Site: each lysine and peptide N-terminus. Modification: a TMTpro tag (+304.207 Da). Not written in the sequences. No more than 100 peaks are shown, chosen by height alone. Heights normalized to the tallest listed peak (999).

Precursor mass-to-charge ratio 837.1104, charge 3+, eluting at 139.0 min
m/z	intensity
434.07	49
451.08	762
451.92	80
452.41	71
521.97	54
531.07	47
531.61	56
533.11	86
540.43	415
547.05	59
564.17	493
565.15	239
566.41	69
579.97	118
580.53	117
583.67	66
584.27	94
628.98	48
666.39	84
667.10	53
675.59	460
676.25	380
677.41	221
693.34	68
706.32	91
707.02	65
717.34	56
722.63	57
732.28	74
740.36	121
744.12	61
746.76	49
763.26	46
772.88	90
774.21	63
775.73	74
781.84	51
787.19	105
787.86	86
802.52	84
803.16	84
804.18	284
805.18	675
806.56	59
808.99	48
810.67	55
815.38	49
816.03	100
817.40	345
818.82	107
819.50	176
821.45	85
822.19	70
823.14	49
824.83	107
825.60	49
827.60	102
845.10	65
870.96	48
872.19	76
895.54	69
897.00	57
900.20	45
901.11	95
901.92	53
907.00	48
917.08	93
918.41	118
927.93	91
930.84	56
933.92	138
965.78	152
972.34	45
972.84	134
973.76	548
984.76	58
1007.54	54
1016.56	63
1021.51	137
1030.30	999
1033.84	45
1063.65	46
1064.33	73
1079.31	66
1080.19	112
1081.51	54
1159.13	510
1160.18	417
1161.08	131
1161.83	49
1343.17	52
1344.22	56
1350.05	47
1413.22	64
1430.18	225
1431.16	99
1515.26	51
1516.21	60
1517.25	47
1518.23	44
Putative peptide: EYFTGQEPSSPSM[+15.9949]ALLK 0.99
Formula: C100[13C]14H179N21[15N]4O35S | Precursor mass error: +1.1 ppm | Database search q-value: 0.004 | Measured neutral mass: 2508.309 Da
Fragment assignments: 1030.30 b6; 451.08 y1; 973.76 b15^2; 1159.13 b7; 564.17 y2; 675.59 y10^2; 1160.18 b7 isotope; 540.43 y7^2; 804.18 y12^2; 565.15 y2 isotope; 740.36 y11^2; 584.27 y8^2; 917.08 b14^2; 451.92 y1 isotope; 895.54 y5; 1079.31 y7; 845.10 b4; 744.12 b3

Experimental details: The sample analysed here came from Bacillus phage SPO1. Sample conditions: material: phage-infected cell lysate; extract: soluble protein after heat treatment (PISA); multiplexed conditions: buffer control, 3′3′-cGAMP 200 µM, 3′3′-cGG 200 µM; heat gradient 48–58 °C. Protein digestion was performed with trypsin. Measured on Orbitrap Eclipse (CID). MS2 resolution: low (0.5 m/z tolerance).